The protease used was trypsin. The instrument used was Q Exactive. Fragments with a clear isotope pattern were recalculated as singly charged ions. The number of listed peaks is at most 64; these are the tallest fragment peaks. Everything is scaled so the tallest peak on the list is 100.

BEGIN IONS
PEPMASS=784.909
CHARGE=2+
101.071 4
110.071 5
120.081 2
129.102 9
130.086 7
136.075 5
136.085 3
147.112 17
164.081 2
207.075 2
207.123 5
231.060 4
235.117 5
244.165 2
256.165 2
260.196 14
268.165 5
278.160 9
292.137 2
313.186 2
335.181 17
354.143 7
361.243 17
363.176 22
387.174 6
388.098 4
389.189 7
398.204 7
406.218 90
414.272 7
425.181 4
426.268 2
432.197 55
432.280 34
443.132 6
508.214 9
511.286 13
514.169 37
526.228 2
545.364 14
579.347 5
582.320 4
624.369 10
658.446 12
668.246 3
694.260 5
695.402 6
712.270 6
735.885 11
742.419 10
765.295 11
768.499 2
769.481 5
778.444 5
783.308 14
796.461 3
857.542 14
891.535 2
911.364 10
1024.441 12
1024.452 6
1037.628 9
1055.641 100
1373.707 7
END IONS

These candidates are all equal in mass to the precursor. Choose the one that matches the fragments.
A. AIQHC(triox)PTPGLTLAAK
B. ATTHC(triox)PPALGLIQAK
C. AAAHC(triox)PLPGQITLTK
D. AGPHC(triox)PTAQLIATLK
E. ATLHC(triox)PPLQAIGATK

D, namely AGPHC(triox)PTAQLIATLK. Matching the b and y ions to the spectrum gives 2 for A, 1 for B, 2 for C, 14 for D and 1 for E.

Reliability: 90%
What each peak is:
mz,ion
147.11,y1
260.20,y2
361.24,y3
432.28,y4
545.36,y5
658.45,y6
857.54,y8
1055.64,y10
363.18,b4
514.17,b5
712.27,b7
783.31,b8
911.36,b9
1024.45,b10
129.10,y1-H2O
130.09,y1-NH3
414.27,y4-H2O
768.50,y7-H2O
769.48,y7-NH3
1037.63,y10-H2O
694.26,b7-H2O
765.30,b8-H2O
101.07,a2
335.18,a4
207.12,int(PH-CO)
235.12,int(PH)
292.14,int(GPH)
313.19,int(AQL)
398.20,int(PTAQ)
426.27,int(AQLI)
443.13,int(GPHC(triox))
511.29,int(PTAQL)
624.37,int(PTAQLI)
110.07,imm H